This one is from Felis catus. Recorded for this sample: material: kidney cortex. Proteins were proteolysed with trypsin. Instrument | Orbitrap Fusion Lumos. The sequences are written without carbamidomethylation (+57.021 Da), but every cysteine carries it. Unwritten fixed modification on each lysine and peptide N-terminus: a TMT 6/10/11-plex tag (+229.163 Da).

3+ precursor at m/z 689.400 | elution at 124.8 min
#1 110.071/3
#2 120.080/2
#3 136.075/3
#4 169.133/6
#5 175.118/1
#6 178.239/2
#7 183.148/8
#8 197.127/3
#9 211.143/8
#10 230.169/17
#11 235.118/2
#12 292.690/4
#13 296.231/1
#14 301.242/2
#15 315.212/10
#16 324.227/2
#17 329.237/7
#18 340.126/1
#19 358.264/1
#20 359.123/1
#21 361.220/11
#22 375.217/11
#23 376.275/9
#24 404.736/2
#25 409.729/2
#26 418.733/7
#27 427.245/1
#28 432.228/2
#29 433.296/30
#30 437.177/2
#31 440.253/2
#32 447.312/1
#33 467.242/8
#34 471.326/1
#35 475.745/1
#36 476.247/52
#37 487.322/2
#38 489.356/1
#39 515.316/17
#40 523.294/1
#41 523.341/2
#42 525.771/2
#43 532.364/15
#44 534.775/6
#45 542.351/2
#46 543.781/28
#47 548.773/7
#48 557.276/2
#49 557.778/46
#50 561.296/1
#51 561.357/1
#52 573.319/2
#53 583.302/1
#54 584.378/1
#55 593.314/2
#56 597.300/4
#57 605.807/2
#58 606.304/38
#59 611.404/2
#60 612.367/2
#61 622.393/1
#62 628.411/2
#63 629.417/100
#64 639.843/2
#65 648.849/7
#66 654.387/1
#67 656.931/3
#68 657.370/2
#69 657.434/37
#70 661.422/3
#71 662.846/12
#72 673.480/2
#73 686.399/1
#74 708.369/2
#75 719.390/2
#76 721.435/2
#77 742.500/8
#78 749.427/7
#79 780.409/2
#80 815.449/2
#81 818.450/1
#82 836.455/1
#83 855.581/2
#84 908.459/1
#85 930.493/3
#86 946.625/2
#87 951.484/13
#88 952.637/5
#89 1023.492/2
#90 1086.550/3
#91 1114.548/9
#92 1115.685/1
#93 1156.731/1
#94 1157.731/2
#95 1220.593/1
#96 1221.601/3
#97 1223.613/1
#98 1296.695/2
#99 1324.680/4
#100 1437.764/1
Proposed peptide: VWPHSDYPLIPVGK, probability 99%
Modified residues: only the fixed ones
Formula: C94[13C]8H154N20[15N]2O23
Bond coverage: 13 of 13
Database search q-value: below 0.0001
Protein: Catalase (CAT, A0ABI7Z787)
Residues: 352-365
Taxon: Felis catus
Precursor neutral mass: 2065.178 Da
Residues whose order the peaks leave open: none
Identified fragments: 376.275 is y(1) | 433.296 is y(2) | 532.364 is y(3) | 629.417 is y(4) | 315.212 is y(4)++ | 742.500 is y(5) | 855.581 is y(6) | 952.637 is y(7) | 329.237 is b(1) | 515.316 is b(2) | 612.367 is b(3) | 749.427 is b(4) | 375.217 is b(4)++ | 836.455 is b(5) | 418.733 is b(5)++ | 951.484 is b(6) | 476.247 is b(6)++ | 1114.548 is b(7) | 557.778 is b(7)++ | 606.304 is b(8)++ | 1324.680 is b(9) | 662.846 is b(9)++ | 1437.764 is b(10) | 719.390 is b(10)++ | 358.264 is y(1)-H2O | 611.404 is y(4)-H2O | 818.450 is b(5)-H2O | 409.729 is b(5)-H2O++ | 467.242 is b(6)-H2O++ | 548.773 is b(7)-H2O++ | 597.300 is b(8)-H2O++ | 301.242 is a(1) | 487.322 is a(2) | 584.378 is a(3) | 721.435 is a(4) | 1086.550 is a(7) | 1296.695 is a(9) | 169.133 is int(PV-CO) | 183.148 is int(PL-CO) | 197.127 is int(PV) | 211.143 is int(PL) | 235.118 is int(PH) | 324.227 is int(PLI) | 340.126 is int(HSD) | 437.177 is int(PHSD) | 110.071 is imm H | 136.075 is imm Y | 230.169 is intact tag